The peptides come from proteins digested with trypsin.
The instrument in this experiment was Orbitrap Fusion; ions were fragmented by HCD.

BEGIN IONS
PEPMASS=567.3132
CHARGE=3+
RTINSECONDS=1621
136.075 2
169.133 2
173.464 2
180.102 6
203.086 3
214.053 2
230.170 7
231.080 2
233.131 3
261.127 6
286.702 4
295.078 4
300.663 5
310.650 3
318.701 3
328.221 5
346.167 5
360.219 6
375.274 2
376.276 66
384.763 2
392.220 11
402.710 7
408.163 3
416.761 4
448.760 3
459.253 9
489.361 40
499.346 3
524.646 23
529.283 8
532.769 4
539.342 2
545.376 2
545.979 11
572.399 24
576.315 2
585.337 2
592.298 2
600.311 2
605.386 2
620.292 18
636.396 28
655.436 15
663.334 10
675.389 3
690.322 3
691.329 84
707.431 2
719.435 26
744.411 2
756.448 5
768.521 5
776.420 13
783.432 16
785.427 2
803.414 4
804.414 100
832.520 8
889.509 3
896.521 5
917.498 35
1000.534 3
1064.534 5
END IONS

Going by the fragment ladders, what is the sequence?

The precursor is at m/z 567.3132, its charge is 3+, and its neutral mass is 1698.918 Da.

The y series goes from the C-terminus, and its starting value is water plus a proton (19.018):
y1 376.276: +357.258 = K(+229.16)
y2 489.361: +113.085 = L/I
y3 636.396: +147.035 = M(+15.99)
y4 783.432: +147.036 = M(+15.99)
y5 896.521: +113.089 = L/I
What remains between the final y ion and the whole peptide (MH+)? 803.40 = a gap of unknown composition

b-ion ladder, read starting at the N-terminus, from a single proton (1.007):
b? 620.292: +619.285 = a gap of unknown composition
b? 691.329: +71.037 = A
b? 804.414: +113.085 = L/I
b? 917.498: +113.084 = L/I
b? 1064.534: +147.036 = M(+15.99)
Difference between MH+ less water and the last b ion: 617.38 = a gap of unknown composition

These singly charged ions give only part of the sequence: [619.285 Da]ALLM(ox)M(ox)LK(tmt). Read L as L or I.

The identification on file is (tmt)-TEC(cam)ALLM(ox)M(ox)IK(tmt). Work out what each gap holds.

619.285: (tmt)-TEC(cam), 619.284 by calculation
The peptide's calculated mass is 1698.912 Da.

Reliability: high, 99%
Peak labels: tag ion at 230.170, internal-LM(ox)-CO at 233.131, internal-LM(ox) at 261.127, y3-CH4SO^2 at 286.702, internal-M(ox)M(ox) at 295.078, y3^2 at 318.701, y4-CH4SO^2 at 360.219, y1 at 376.276, y4^2 at 392.220, internal-LM(ox)M(ox) at 408.163, y5-CH4SO^2 at 416.761, y5^2 at 448.760, y2 at 489.361, precursor-CH4SO^3 at 545.979, y3-CH4SO at 572.399, a3 at 592.298, b3 at 620.292, y3 at 636.396, a4 at 663.334, b4 at 691.329, y4-CH4SO at 719.435, a5 at 776.420, y4 at 783.432, b5 at 804.414, y5-CH4SO at 832.520, a6 at 889.509, y5 at 896.521, b6 at 917.498, b7-CH4SO at 1000.534, b7 at 1064.534